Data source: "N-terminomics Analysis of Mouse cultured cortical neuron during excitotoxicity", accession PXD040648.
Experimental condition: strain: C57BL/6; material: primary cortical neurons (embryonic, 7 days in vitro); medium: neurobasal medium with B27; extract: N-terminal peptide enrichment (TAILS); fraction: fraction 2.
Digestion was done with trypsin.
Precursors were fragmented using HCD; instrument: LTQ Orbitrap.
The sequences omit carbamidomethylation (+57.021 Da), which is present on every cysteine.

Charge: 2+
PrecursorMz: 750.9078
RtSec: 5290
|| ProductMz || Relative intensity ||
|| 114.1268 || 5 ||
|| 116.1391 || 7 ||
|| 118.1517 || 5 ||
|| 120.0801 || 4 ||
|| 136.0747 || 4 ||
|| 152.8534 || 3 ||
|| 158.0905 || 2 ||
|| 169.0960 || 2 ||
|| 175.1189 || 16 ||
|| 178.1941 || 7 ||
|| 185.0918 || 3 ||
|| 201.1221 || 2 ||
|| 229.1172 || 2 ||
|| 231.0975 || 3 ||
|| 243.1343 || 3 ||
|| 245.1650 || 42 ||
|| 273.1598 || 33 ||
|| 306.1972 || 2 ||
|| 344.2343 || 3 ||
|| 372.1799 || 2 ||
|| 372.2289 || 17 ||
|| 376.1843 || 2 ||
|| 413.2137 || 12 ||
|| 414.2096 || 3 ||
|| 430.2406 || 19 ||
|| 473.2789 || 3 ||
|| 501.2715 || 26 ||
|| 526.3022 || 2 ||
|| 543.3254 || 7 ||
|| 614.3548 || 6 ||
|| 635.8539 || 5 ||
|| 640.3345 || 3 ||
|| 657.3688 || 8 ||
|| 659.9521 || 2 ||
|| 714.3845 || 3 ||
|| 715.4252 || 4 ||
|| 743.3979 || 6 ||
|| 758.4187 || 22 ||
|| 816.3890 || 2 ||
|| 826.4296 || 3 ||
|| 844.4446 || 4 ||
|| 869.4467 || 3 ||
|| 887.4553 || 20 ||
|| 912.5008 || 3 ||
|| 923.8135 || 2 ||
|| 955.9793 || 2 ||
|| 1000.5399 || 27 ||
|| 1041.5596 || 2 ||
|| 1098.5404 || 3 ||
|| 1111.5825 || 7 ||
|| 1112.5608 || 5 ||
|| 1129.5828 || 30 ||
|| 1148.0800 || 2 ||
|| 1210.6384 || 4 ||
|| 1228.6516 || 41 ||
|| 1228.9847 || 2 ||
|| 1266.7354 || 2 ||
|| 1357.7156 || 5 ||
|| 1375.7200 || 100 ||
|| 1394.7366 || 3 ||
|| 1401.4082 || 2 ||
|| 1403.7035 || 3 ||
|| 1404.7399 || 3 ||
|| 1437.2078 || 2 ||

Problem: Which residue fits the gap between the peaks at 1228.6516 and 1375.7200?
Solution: A gap of 147.0684 fits phenylalanine (F), residue mass 147.0684.

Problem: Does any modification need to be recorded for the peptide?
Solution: Yep: dimethylation on the N-terminus.

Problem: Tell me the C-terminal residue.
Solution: R = arginine.

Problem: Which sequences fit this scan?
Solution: (me2)-PFVELETNLPASR [90%]

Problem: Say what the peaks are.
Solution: y1 (175.12), y4 (430.24), y5 (543.33), y6 (657.37), y7 (758.42), y8 (887.46), y9 (1000.54), y10 (1129.58), y11 (1228.65), y12 (1375.72), b2 (273.16), b3 (372.23), b4 (501.27), b5 (614.35), b6 (743.40), b7 (844.44), y1-NH3 (158.09), y4-NH3 (413.21), y5-NH3 (526.30), y8-H2O (869.45), y10-H2O (1111.58), y10-NH3 (1112.56), y11-H2O (1210.64), y12-H2O (1357.72), b7-H2O (826.43), a2 (245.17), a3 (344.23), a4 (473.28), PA internal (169.10), VE-CO internal (201.12), VE internal (229.12), ET internal (231.10), EL internal (243.13), FVE internal (376.18), F immonium (120.08)

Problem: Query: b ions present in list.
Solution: b2, b3, b4, b5, b6 and b7.

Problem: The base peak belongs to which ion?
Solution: The signal at m/z 1375.7200 is annotated y12: the last 12 residues (FVELETNLPASR), charge 1+.

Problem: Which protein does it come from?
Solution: D-dopachrome decarboxylase (Ddt, O35215), residues 2 to 14.

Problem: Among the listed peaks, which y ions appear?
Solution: y1, y4, y5, y6, y7, y8, y9, y10, y11 and y12.